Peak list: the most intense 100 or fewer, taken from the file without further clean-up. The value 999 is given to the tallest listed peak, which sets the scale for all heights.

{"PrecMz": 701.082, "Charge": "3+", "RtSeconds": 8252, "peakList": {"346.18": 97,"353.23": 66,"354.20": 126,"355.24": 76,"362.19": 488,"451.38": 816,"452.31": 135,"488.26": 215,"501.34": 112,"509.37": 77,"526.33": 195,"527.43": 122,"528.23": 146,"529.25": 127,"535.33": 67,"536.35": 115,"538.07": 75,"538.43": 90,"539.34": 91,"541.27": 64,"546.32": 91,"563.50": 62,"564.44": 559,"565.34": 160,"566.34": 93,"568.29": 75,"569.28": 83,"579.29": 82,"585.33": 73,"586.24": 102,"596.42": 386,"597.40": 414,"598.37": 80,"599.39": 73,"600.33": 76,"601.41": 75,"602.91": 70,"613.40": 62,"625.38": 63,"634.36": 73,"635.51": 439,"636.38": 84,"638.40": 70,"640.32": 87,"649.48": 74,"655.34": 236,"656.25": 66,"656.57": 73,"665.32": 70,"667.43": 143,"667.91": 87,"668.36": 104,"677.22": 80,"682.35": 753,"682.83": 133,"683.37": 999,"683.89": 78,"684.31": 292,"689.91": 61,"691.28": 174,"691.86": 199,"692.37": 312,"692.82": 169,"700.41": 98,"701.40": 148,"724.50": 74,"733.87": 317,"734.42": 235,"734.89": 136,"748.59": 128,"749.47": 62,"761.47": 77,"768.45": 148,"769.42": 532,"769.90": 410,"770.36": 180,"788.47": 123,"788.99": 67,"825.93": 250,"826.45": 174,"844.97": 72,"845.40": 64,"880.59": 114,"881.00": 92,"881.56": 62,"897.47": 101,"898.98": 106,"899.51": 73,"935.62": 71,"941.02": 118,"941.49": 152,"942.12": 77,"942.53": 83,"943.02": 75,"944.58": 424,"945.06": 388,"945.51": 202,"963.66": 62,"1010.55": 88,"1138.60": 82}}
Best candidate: NVQALEIELQSQLALK(+304.21)
Match confidence: near certain, 99%
Modifications: an iTRAQ 8-plex tag on K16; Chemical formula: C86[13C]7H161N24[15N]O29; Intensity explained: 34%; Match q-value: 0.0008; Protein match: Keratin, type I cytoskeletal 10 (KRT10, P13645); Position in protein: 371-386; Measured neutral mass: 2100.224 Da
Explained peaks:
mz,ion
451.38,y1
452.31,y1 isotope
509.37,b5-NH3
526.33,b5
564.44,y2
565.34,y2 isotope
602.91,y8++
613.40,b11++
635.51,y3
636.38,y3 isotope
638.40,b6-NH3
655.34,b6
656.25,b6 isotope
667.43,y9++
733.87,b13++
748.59,y4
749.47,y4 isotope
768.45,b7
769.42,b14++
788.47,y11++
825.93,b15++
844.97,y12++
880.59,y13++
897.47,b8
944.58,y14++
963.66,y6
1010.55,b9
1138.60,b10

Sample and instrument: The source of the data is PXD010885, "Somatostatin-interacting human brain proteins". Sample organism: Homo sapiens. Sample conditions: material: brain frontal lobe extract; clinical group: non-dementia postmortem; extract: streptavidin affinity capture eluate with biotinylated somatostatin peptide baits; mixed baits: SST28, SST14, SST14Δ7–10 control. Digest: trypsin. Fragmentation by CID; spectra measured on Orbitrap Fusion ETD. The fragment scans are low resolution (about ±0.5 m/z).